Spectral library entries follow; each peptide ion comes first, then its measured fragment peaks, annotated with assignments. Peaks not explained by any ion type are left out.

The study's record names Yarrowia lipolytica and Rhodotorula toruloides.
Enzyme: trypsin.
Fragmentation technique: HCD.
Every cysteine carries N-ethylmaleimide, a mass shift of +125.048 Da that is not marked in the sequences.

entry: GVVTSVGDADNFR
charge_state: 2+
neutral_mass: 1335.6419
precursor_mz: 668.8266
mz_array: [129.101, 157.095, 201.123, 256.165, 436.228, 622.295, 737.318, 794.342, 893.406, 980.437, 1081.486, 1180.549]
intensity_array: [17, 11, 11, 16, 8, 29, 13, 100, 35, 50, 56, 11]
assignment: ["a2", "b2", "VT internal", "b3", "y3", "y5", "y6", "y7", "y8", "y9", "y10", "y11"]
P(correct): 0.99

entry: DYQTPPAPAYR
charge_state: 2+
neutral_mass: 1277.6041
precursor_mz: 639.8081
mz_array: [136.075, 169.097, 175.118, 202.119, 212.103, 230.113, 251.102, 264.134, 266.150, 279.097, 292.128, 337.685, 386.211, 389.146, 393.176, 407.156, 489.249, 490.193, 491.173, 491.759, 506.272, 508.204, 577.305, 630.802, 674.361, 754.389, 771.413, 872.461, 982.514, 983.493, 1000.519]
intensity_array: [2, 1, 2, 1, 4, 6, 22, 2, 1, 8, 2, 2, 32, 2, 1, 10, 1, 2, 2, 5, 9, 11, 2, 8, 17, 3, 100, 25, 2, 2, 4]
assignment: ["immonium Y", "PA internal", "y1", "QT-CO internal", "QT-H2O internal", "QT internal", "a2", "YQ-CO internal", "PPA internal", "b2", "YQ internal", "y6^2+", "y7^2+", "b3-H2O", "YQT internal", "b3", "y4-NH3", "b4-H2O", "b4-NH3", "y9-H2O^2+", "y4", "b4", "y5", "p-H2O^2+", "y6", "y7-NH3", "y7", "y8", "y9-H2O", "y9-NH3", "y9"]
P(correct): 0.99

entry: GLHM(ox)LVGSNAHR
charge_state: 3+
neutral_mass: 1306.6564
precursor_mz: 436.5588
mz_array: [110.071, 143.117, 156.592, 175.118, 192.111, 233.132, 249.132, 261.127, 284.135, 285.101, 290.161, 292.648, 308.171, 312.178, 312.648, 321.159, 334.186, 370.693, 379.857, 383.214, 391.208, 398.187, 415.226, 455.207, 480.230, 497.257, 504.293, 537.283, 540.295, 567.263, 568.291, 569.284, 584.289, 603.360, 623.299, 624.284, 641.310, 660.382, 667.358, 724.377, 740.378, 853.460]
intensity_array: [28, 14, 7, 25, 5, 5, 9, 4, 5, 7, 11, 10, 20, 21, 5, 12, 5, 5, 16, 28, 7, 7, 12, 22, 6, 32, 8, 7, 10, 4, 35, 13, 20, 4, 10, 23, 100, 4, 9, 5, 12, 5]
assignment: ["immonium H", "a2", "y2^2+", "y1", "y3^2+", "M(ox)L-CO internal", "y4^2+", "M(ox)L internal", "y5-NH3^2+", "HM(ox) internal", "b3-H2O", "y5^2+", "b3", "y2", "y6-NH3^2+", "y6^2+", "b6^2+", "y7^2+", "y10^3+", "y3", "b4-CH4SO", "LHM(ox) internal", "p-CH4SO^3+", "b4", "y4-NH3", "y4", "b5-CH4SO", "y10-CH4SO^2+", "a5", "y5-NH3", "b5", "y10^2+", "y5", "b6-CH4SO", "y6-H2O", "y6-NH3", "y6", "b7-CH4SO", "b6", "b7", "y7", "y8"]
P(correct): 0.99

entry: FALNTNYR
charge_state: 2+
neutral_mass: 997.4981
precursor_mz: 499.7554
mz_array: [120.080, 136.075, 157.132, 175.118, 185.127, 191.117, 216.097, 219.111, 228.133, 325.155, 325.647, 332.196, 338.180, 381.697, 382.188, 390.702, 417.211, 452.224, 490.749, 491.241, 553.272, 649.303, 650.287, 667.314, 762.390, 763.371, 780.398, 834.406, 851.434]
intensity_array: [60, 9, 6, 8, 3, 53, 1, 50, 5, 2, 2, 3, 3, 7, 7, 5, 1, 7, 2, 3, 27, 5, 10, 79, 4, 10, 100, 4, 37]
assignment: ["immonium F", "immonium Y", "AL-CO internal", "y1", "AL internal", "a2", "NT internal", "b2", "LN internal", "y5-H2O^2+", "y5-NH3^2+", "b3", "y2", "y6-H2O^2+", "y6-NH3^2+", "y6^2+", "y7-H2O^2+", "y3", "p-H2O^2+", "p-NH3^2+", "y4", "y5-H2O", "y5-NH3", "y5", "y6-H2O", "y6-NH3", "y6", "y7-NH3", "y7"]
P(correct): 0.99